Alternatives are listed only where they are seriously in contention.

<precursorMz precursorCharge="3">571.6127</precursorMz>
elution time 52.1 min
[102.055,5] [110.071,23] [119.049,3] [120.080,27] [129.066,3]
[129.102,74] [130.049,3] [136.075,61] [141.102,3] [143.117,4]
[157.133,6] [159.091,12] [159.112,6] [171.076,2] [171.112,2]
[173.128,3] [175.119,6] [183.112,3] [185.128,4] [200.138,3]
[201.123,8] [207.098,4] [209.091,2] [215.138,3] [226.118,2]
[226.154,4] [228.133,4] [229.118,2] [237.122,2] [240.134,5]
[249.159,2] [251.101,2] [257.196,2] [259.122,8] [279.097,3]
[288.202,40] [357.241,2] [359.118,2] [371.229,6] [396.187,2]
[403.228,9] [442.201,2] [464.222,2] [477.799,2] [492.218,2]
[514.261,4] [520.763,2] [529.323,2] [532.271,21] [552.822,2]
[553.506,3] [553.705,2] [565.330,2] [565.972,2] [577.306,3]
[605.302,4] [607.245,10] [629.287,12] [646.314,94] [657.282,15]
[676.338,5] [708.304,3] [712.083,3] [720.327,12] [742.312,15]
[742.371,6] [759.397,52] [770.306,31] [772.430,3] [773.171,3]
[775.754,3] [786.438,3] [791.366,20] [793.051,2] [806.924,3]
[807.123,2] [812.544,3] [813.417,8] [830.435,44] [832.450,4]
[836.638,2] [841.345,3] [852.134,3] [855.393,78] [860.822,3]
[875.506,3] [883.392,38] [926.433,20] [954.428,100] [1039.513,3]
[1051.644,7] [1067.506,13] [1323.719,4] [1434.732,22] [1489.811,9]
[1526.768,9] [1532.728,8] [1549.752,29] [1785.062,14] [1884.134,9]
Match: YDGRDYLALNEDLR
Reliability: 50%
Other candidates: YDGRDYIALNEDLR - 50%
Leucine and isoleucine cannot be told apart here.
Observed mass: 1711.816 Da
Identified fragments (top candidate): 102.055 -> E immonium | 136.075 -> Y immonium | 157.133 -> internal LA-28 | 175.119 -> y1 | 185.128 -> internal LA | 200.138 -> internal LN-28 | 201.123 -> internal DL-28 | 228.133 -> internal LN | 229.118 -> internal DL | 251.101 -> a2 | 279.097 -> b2 | 288.202 -> y2 | 359.118 -> internal NED | 403.228 -> y3 | 442.201 -> b7^2 | 464.222 -> a4 | 492.218 -> b4 | 514.261 -> y4-18 | 532.271 -> y4 | 607.245 -> b5 | 629.287 -> y5-17 | 646.314 -> y5 | 742.312 -> a6 | 742.371 -> y6-17 | 759.397 -> y6 | 770.306 -> b6 | 830.435 -> y7 | 855.393 -> a7 | 883.392 -> b7 | 926.433 -> a8 | 954.428 -> b8 | 1039.513 -> a9 | 1067.506 -> b9 | 1434.732 -> y12 | 1532.728 -> y13-17 | 1549.752 -> y13

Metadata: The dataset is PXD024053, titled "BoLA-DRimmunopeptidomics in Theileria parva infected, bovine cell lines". The sample material stems from Bos taurus. The peptides were analyzed without enzymatic digestion.